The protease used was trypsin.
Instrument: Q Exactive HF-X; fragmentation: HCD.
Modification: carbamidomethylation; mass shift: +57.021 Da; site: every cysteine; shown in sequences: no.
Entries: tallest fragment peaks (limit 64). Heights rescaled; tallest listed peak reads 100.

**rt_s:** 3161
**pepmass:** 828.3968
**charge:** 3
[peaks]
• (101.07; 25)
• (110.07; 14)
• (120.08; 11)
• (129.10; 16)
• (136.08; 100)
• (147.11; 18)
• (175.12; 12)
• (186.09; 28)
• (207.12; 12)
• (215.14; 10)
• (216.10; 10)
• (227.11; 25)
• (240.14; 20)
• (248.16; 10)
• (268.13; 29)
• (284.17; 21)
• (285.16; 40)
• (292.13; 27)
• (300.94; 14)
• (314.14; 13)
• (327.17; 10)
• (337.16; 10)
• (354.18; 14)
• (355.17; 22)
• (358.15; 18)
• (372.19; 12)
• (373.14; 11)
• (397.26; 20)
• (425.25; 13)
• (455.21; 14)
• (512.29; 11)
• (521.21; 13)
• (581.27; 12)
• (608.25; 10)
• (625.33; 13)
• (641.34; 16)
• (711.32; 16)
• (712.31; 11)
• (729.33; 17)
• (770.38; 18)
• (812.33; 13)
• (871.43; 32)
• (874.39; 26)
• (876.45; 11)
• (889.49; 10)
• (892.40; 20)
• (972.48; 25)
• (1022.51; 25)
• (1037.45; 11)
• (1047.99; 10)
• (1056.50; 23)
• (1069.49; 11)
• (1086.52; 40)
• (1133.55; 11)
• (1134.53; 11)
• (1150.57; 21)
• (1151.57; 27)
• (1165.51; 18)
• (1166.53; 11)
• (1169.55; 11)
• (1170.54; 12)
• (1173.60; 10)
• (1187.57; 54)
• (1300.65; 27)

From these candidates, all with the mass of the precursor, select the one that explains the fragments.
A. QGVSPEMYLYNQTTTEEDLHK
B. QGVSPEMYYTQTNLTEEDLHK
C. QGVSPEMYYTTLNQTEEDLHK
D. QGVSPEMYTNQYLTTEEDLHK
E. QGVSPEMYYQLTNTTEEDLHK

Answer: E (QGVSPEMYYQLTNTTEEDLHK). Matched ions (b and y): 14 for A, 13 for B, 13 for C, 14 for D and 17 for E.

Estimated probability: 99%
Ions assigned: 101.07 = a1; 110.07 = Imm-H; 129.10 = y1-H2O; 136.08 = Imm-Y; 147.11 = y1; 186.09 = b2; 215.14 = internal-LT; 216.10 = internal-TN; 227.11 = internal-PE; 268.13 = b3-NH3; 284.17 = y2; 285.16 = b3; 292.13 = internal-YQ; 314.14 = internal-SPE; 354.18 = b4-H2O; 355.17 = b4-NH3; 358.15 = internal-PEM; 372.19 = b4; 397.26 = y3; 512.29 = y4; 521.21 = internal-PEMY; 581.27 = b6-NH3; 641.34 = y5; 711.32 = b7-H2O; 712.31 = b7-NH3; 729.33 = b7; 770.38 = y6; 812.33 = internal-PEMYYQ; 871.43 = y7; 874.39 = b8-H2O; 892.40 = b8; 972.48 = y8; 1037.45 = b9-H2O; 1047.99 = y17-NH3++; 1056.50 = y17++; 1069.49 = y9-NH3; 1086.52 = y9; 1165.51 = b10-H2O; 1169.55 = y10-H2O; 1170.54 = y10-NH3; 1187.57 = y10; 1300.65 = y11